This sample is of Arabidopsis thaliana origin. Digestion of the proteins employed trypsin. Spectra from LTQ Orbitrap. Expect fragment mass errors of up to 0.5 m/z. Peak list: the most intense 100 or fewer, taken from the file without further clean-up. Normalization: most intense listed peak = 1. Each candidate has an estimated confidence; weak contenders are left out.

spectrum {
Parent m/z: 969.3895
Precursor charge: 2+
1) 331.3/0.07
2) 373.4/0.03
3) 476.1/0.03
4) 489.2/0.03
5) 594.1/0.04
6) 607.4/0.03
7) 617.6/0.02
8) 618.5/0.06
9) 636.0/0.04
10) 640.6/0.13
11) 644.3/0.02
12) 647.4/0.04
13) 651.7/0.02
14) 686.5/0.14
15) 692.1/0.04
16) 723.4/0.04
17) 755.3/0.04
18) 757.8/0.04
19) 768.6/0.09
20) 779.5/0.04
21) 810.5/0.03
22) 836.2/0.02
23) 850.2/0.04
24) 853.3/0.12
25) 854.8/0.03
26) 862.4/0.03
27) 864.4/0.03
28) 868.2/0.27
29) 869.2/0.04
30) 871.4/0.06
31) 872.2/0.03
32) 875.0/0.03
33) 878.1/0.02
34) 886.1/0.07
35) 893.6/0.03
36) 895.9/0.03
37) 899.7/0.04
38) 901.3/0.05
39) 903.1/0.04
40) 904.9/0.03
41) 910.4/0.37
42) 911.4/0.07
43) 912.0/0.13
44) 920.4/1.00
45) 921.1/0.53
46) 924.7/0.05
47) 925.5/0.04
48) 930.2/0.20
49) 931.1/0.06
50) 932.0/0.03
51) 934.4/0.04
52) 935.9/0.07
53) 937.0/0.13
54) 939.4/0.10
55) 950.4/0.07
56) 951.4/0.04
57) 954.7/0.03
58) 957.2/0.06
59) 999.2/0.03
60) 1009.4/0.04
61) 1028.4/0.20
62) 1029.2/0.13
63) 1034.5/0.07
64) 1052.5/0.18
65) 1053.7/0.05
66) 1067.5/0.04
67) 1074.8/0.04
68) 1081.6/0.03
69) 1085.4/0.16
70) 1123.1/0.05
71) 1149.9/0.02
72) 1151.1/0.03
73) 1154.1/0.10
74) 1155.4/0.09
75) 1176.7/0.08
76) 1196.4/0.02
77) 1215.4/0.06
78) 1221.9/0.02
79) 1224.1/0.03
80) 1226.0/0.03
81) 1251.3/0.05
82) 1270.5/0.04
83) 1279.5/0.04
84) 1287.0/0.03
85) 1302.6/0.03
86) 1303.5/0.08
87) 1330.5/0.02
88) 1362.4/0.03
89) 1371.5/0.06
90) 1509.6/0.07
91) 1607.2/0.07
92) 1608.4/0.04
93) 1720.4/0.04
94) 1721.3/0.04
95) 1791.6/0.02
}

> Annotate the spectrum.
m/z 920.4: precursor-H3PO4++
m/z 910.4: y8
m/z 868.2: b7-H2O
m/z 1028.4: b9
m/z 1052.5: y10
m/z 1085.4: b10
m/z 686.5: y6
m/z 1029.2: b9 iso1
m/z 853.3: y7
m/z 939.4: b8-H2O
m/z 331.3: y3
m/z 1509.6: b14-H3PO4
m/z 911.4: y8 iso1
m/z 1034.5: y10-H2O
m/z 1053.7: y10 iso1
m/z 1251.3: b12-H3PO4
m/z 869.2: b7-H2O iso1
m/z 755.3: y7-H3PO4
m/z 723.4: b6
m/z 489.2: b4-H2O
m/z 1302.6: y12
m/z 875.0: y16++
m/z 810.5: y15++
m/z 1791.6: b16

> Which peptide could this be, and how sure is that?
1) [+42.0106]-M[+15.9949]ESTESYAAGS[+79.9663]PEELAK (0.99)

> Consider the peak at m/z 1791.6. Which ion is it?
The ion at m/z 1791.6 is b16, corresponding to the first 16 residues (MESTESYAAGSPEELA), charge 1+.

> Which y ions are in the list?
y3, y6, y7, y8, y10, y12, y15 and y16.

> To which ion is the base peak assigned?
The peak at m/z 920.4 is assigned to precursor-H3PO4++, which represents the whole peptide after loss of phosphoric acid.

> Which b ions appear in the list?
b6, b9, b10 and b16.